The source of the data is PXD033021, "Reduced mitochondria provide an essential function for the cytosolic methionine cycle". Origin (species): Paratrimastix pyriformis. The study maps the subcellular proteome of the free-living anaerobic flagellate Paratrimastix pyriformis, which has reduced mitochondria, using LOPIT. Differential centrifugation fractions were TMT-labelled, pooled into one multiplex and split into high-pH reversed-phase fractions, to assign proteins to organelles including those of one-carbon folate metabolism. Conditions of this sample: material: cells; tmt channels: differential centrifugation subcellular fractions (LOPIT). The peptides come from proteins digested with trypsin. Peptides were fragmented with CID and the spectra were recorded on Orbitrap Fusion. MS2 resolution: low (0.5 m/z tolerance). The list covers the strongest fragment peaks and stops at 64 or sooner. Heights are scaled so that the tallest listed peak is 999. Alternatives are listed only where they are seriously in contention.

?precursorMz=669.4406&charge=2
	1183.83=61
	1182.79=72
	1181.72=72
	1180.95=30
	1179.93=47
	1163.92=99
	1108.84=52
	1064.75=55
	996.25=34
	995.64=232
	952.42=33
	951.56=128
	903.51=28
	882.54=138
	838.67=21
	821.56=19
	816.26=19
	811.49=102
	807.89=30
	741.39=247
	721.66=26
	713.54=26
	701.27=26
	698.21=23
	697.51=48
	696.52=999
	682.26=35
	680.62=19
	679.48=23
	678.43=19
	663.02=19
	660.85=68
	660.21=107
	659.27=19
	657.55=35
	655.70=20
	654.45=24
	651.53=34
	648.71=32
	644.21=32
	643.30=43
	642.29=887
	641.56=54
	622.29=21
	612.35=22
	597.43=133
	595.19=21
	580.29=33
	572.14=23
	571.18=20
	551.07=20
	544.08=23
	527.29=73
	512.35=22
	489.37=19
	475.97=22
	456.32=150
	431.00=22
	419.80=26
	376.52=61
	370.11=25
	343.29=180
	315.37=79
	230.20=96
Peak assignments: 597.43 [y5], 696.52 [y6], 811.49 [y7], 882.54 [y8], 995.64 [y9], 343.29 [b1], 456.32 [b2], 527.29 [b3], 642.29 [b4], 741.39 [b5], 838.67 [b6], 951.56 [b7], 1064.75 [b8], 1163.92 [b9], 580.29 [y5-NH3], 679.48 [y6-NH3], 315.37 [a1], 660.21 [parent-H2O²⁺], 643.30 [b4 iso1], 697.51 [y6 iso1], 952.42 [b7 iso1]
ID: [TMT6plex]-LLADVPILVR
Probability correct: 0.99
Modifications: a TMT 6/10/11-plex tag on the N-terminus
Theoretical neutral mass: 1336.8645 Da
Error: +1.6 ppm
Explained intensity: 73%
Protein: Ubiquitin thioesterase OTU1 (PAPYR_6932, A0ABQ8UE52)
Protein positions: 580-589
Organism: Paratrimastix pyriformis
Precursor neutral mass: 1336.867 Da
Stretches of unproven order: none